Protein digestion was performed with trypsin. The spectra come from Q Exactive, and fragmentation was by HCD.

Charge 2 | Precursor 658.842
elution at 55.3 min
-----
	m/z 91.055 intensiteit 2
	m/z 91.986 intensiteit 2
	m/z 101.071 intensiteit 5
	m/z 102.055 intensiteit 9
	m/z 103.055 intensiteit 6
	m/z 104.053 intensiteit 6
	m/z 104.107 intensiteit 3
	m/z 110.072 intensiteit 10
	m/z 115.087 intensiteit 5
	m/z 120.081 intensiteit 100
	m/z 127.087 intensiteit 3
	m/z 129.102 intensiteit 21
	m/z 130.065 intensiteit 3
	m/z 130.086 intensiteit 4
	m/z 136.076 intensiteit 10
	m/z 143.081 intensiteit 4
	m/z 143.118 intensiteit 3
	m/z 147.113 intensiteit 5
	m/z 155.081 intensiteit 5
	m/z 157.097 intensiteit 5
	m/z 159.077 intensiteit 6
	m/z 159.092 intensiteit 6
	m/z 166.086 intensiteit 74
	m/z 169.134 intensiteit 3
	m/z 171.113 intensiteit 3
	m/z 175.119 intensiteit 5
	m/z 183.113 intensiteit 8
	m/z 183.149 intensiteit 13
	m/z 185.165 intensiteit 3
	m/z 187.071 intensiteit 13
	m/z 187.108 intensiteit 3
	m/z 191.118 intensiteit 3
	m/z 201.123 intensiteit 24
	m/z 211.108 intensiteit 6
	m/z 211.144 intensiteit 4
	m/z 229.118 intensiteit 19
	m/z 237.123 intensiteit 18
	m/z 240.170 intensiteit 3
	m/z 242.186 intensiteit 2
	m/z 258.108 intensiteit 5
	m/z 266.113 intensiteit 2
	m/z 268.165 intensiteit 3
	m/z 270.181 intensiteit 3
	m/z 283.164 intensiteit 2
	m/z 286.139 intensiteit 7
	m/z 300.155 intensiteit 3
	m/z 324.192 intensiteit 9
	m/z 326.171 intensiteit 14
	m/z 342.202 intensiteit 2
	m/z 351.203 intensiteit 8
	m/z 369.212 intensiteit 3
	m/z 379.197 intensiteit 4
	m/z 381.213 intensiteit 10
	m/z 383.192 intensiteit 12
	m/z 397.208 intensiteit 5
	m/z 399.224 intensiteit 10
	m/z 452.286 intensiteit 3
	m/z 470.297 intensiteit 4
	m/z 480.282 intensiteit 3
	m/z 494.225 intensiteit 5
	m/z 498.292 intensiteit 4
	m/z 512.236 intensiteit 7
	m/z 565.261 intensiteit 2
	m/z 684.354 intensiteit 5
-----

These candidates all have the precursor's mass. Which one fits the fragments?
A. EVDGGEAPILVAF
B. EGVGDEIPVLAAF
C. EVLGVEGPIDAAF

C: EVLGVEGPIDAAF.

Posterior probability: 99%
Peak annotations:
| m/z | ion |
|---|---|
| 166.086 | y1 |
| 237.123 | y2 |
| 229.118 | b2 |
| 342.202 | b3 |
| 399.224 | b4 |
| 498.292 | b5 |
| 684.354 | b7 |
| 211.108 | b2-H2O |
| 324.192 | b3-H2O |
| 381.213 | b4-H2O |
| 480.282 | b5-H2O |
| 102.055 | a1 |
| 201.123 | a2 |
| 470.297 | a5 |
| 115.087 | internal-AA-CO |
| 127.087 | internal-GP-CO |
| 129.102 | internal-GV-CO |
| 143.081 | internal-AA |
| 143.118 | internal-LG-CO |
| 155.081 | internal-GP |
| 157.097 | internal-GV |
| 159.077 | internal-EG-CO |
| 171.113 | internal-LG |
| 183.149 | internal-PI-CO |
| 187.071 | internal-EG |
| 211.144 | internal-PI |
| 258.108 | internal-DAA |
| 268.165 | internal-GPI |
| 270.181 | internal-VLG |
| 286.139 | internal-GVE |
| 300.155 | internal-IDA |
| 326.171 | internal-PID |
| 383.192 | internal-VEGP |
| 397.208 | internal-EGPI |
| 120.081 | immonium F |